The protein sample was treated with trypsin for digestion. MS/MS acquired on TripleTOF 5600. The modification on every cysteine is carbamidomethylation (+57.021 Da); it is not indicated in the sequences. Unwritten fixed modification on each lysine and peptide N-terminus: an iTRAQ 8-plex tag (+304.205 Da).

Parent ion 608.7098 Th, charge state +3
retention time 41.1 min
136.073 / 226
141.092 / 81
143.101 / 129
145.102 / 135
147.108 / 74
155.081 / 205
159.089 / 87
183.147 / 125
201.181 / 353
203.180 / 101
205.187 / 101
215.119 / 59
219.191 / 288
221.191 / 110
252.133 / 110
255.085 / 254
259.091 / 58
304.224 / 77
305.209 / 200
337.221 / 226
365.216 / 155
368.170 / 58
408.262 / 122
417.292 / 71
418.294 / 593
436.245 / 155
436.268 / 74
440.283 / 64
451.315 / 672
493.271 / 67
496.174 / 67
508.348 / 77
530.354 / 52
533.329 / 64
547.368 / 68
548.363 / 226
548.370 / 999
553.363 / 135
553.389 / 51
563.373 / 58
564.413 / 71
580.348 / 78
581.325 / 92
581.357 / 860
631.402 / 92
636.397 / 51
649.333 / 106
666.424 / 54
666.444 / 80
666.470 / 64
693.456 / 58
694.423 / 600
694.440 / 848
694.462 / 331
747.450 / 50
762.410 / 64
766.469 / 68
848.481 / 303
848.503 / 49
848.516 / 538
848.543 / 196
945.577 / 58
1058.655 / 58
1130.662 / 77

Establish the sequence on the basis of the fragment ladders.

Charge 3+ and m/z 608.7098 put the neutral mass of the precursor at 1823.108 Da.

y ladder, read from the C-terminal end, beginning with water plus a proton (19.018):
y1 451.315: +432.297 = K(+304.21)
y2 548.370: +97.055 = P
y4 766.469: +218.099 = a gap that fits A + F (order open)
Final y -> MH+: 1057.65 = a gap of unknown composition

The b ladder begins at 1.007 (a proton) and is read from the N-terminus:
b1 418.294: +417.287 = L/I with the terminal +304.21
b2 581.357: +163.063 = Y
b3 694.440: +113.083 = L/I
b5 848.516: +154.076 = a gap that fits G + P (order open)
b6 945.577: +97.061 = P
b7 1058.655: +113.078 = L/I

Combined: LYL{154.076}PL{218.099}PK. These steps give only the mass of each gap. L stands for leucine or isoleucine, which have the same mass.

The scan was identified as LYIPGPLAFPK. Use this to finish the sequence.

154.076 Da is PG, whose residues add up to 154.074.
218.099 Da is AF, whose residues add up to 218.106.
The whole peptide comes to 1823.117 Da, against 1823.108 measured.

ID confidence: 0.99
Peak assignments: Y immonium (136.073) | int. PG (155.081) | int. PGP (252.133) | whole tag (305.209) | int. IPGP (365.216) | b1 (418.294) | y5++ (440.283) | y1 (451.315) | y2 (548.370) | a2 (553.363) | b2 (581.357) | a3 (666.444) | b3 (694.440) | y4 (766.469) | b5 (848.516) | b6 (945.577) | b7 (1058.655)